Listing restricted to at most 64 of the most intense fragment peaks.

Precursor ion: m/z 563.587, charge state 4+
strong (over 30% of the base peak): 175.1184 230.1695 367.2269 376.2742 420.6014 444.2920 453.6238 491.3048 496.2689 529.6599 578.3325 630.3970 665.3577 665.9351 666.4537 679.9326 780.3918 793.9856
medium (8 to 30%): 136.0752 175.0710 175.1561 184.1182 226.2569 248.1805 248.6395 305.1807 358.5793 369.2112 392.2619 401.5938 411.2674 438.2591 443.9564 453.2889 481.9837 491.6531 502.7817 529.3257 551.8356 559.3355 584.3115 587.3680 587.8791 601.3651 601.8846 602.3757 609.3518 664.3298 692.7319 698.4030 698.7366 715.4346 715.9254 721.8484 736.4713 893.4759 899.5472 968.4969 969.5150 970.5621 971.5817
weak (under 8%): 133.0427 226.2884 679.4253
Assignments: 175.0710: internal SS, 230.1695: whole tag, 358.5793: b(3)(3+), 376.2742: y(1), 401.5938: b(4)(3+), 420.6014: b(5)(3+), 453.6238: b(6)(3+), 491.3048: y(2), 529.6599: b(8)(3+), 559.3355: prec-NH3(4+), 578.3325: y(3), 601.8846: b(4)(2+), 630.3970: b(5)(2+), 665.3577: y(4), 679.9326: b(6)(2+), 736.4713: b(7)(2+), 780.3918: y(5), 793.9856: b(8)(2+), 893.4759: y(6)
Best hit: (+229.16)-K(+229.16)K(+229.16)EEGVIDSSDK(+229.16)
Match probability: 99%
Alternative assignments: none close
PTMs: a TMT 6/10/11-plex tag on the N-terminus, a TMT 6/10/11-plex tag on K1, a TMT 6/10/11-plex tag on K2 and a TMT 6/10/11-plex tag on K12 | Molecular formula: C87[13C]16H175N19[15N]4O31 | Calculated mass: 2250.3243 Da | Explained intensity: 52% | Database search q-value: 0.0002

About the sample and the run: Sample species: Homo sapiens. Recorded for this sample: strain: SaOS-2; material: osteosarcoma cells; tmt mix: MST4 overexpression and empty vector control, three replicates each. Enzyme used for proteolysis: trypsin. These are HCD spectra acquired on Orbitrap Fusion.